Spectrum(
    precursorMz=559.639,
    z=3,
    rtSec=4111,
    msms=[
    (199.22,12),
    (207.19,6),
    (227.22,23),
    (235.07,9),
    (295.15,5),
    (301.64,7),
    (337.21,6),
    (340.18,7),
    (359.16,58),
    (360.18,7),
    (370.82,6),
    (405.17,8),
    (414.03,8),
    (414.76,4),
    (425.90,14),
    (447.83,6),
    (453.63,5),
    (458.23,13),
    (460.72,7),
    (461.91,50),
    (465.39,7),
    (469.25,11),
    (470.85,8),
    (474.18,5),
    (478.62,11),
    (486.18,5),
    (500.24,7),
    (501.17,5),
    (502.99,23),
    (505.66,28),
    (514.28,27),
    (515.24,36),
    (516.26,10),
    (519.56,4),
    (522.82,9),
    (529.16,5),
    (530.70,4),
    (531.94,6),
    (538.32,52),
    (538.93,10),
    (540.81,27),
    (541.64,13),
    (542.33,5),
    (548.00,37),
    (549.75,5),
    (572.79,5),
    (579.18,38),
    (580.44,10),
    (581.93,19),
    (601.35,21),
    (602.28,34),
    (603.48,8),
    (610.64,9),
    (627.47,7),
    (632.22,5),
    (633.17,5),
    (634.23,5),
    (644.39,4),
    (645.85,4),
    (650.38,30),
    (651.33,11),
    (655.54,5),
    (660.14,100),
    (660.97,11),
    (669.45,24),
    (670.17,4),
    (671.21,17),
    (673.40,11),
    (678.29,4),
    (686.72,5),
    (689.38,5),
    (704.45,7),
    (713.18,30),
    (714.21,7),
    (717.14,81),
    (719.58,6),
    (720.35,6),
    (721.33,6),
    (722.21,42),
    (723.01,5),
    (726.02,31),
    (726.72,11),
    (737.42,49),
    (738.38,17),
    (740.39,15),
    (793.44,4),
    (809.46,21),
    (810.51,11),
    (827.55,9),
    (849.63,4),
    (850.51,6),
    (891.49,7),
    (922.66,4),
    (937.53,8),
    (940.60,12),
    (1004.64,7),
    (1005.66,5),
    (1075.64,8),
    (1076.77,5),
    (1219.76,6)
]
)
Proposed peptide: unassigned
Measured neutral mass: 1675.895 Da

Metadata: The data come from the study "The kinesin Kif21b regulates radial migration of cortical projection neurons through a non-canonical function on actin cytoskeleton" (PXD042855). Sample species: Mus musculus. Recorded for this sample: material: brain cortex; time: embryonic day 18. Proteolysis: trypsin. Precursors were fragmented using CID; instrument: Orbitrap Exploris 480. Fragments were measured at unit resolution, so match them within 0.5 m/z.